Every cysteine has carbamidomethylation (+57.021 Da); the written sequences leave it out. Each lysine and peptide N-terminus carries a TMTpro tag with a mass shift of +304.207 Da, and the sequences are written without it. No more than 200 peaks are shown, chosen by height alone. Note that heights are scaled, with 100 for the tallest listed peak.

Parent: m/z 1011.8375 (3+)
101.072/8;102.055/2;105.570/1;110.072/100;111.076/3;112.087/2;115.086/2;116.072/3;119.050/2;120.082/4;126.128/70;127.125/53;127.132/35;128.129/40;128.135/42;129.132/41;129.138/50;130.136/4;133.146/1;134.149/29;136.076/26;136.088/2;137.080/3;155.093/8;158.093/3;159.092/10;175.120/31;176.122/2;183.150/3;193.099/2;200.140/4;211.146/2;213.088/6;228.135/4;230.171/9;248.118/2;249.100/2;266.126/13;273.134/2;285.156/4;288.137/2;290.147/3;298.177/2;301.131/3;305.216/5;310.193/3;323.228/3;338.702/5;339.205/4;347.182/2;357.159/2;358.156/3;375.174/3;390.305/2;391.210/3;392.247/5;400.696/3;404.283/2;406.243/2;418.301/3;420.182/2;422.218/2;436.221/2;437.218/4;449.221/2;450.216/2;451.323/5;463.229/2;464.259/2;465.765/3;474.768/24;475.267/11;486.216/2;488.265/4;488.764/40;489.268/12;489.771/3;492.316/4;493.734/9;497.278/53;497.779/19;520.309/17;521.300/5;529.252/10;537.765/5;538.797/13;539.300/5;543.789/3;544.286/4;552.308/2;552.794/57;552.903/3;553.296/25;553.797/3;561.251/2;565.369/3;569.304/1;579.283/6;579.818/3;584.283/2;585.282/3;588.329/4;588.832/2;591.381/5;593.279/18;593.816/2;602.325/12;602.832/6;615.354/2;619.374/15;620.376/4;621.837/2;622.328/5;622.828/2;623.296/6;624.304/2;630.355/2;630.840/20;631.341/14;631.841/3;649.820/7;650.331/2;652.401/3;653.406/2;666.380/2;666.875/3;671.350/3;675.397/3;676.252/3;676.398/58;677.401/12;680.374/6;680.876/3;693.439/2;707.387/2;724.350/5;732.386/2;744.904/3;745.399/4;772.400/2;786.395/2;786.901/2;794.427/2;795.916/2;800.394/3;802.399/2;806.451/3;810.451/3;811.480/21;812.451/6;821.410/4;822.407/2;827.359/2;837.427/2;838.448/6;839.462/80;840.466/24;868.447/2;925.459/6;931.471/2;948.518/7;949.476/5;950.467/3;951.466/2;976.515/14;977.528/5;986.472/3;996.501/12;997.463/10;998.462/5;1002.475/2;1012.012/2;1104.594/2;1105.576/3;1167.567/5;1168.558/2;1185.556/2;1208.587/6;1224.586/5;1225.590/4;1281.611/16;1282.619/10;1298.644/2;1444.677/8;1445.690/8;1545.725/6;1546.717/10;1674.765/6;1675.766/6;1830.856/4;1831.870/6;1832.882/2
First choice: SQVGYHQVGVETYGGGIWSTWFDR
P(correct): 99%
Elemental formula: C133[13C]7H198N34[15N]2O40 | Error: +5.4 ppm | Backbone bonds with an ion: 21 of 23 | Order not shown by the fragments: G16-I17, W18-S19
Assigned peaks: Imm-Q at 101.07 | Imm-E at 102.06 | Imm-H at 110.07 | Imm-H M+1 at 111.08 | Imm-R-NH3 at 112.09 | Imm-F at 120.08 | tag reporter at 126.13 | tag reporter at 127.13 | tag reporter at 127.13 | tag reporter at 128.13 | tag reporter at 128.14 | tag reporter at 129.13 | tag reporter at 129.14 | tag reporter at 130.14 | tag reporter at 133.15 | tag reporter at 134.15 | Imm-Y at 136.08 | Imm-Y M+1 at 137.08 | y1-NH3 at 158.09 | Imm-W at 159.09 | y1 at 175.12 | y1 M+1 at 176.12 | int. QV-CO at 200.14 | int. QV at 228.14 | int. HQ at 266.13 | int. YH-CO at 273.13 | int. QVG at 285.16 | int. TW at 288.14 | y2 at 290.15 | int. YH at 301.13 | whole tag at 305.22 | int. GYH at 358.16 | b1 at 392.25 | int. HQVG at 422.22 | y3 at 437.22 | int. GYHQ at 486.22 | b6^2+ at 488.76 | b6^2+ M+1 at 489.27 | b6^2+ M+2 at 489.77 | a2 at 492.32 | b2 at 520.31 | b7-H2O^2+ at 543.79 | b7-NH3^2+ at 544.29 | b7^2+ at 552.79 | b7^2+ M+1 at 553.30 | b7^2+ M+2 at 553.80 | int. WSTW at 561.25 | y9^2+ at 584.28 | a3 at 591.38 | b8-NH3^2+ at 593.82 | b8^2+ at 602.33 | b8^2+ M+1 at 602.83 | b3 at 619.37 | b3 M+1 at 620.38 | b9-H2O^2+ at 621.84 | b9-NH3^2+ at 622.33 | b9-NH3^2+ M+1 at 622.83 | y4 at 623.30 | y4 M+1 at 624.30 | b9^2+ at 630.84 | b9^2+ M+1 at 631.34 | b9^2+ M+2 at 631.84 | b4 at 676.40 | b4 M+1 at 677.40 | b10^2+ at 680.37 | b10^2+ M+1 at 680.88 | y5 at 724.35 | b11^2+ at 744.90 | b11^2+ M+1 at 745.40 | b12-NH3^2+ at 786.90 | b5 at 839.46 | b5 M+1 at 840.47 | b13-NH3^2+ at 868.45 | b15-NH3^2+ at 925.46 | b6 at 976.52 | y7 at 997.46 | y7 M+1 at 998.46 | b7 at 1104.59 | y9 at 1167.57 | y10 at 1224.59 | y10 M+1 at 1225.59 | y11 at 1281.61 | y11 M+1 at 1282.62 | y12 at 1444.68 | y12 M+1 at 1445.69 | y13 at 1545.73 | y13 M+1 at 1546.72 | y14 at 1674.77 | y14 M+1 at 1675.77 | y16 at 1830.86 | y16 M+1 at 1831.87 | y16 M+2 at 1832.88

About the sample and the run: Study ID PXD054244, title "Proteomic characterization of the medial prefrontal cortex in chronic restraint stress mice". Derived from Mus musculus. Experimental condition: material: medial prefrontal cortex. Digested with trypsin. What were the spectra measured on? Orbitrap Fusion Lumos.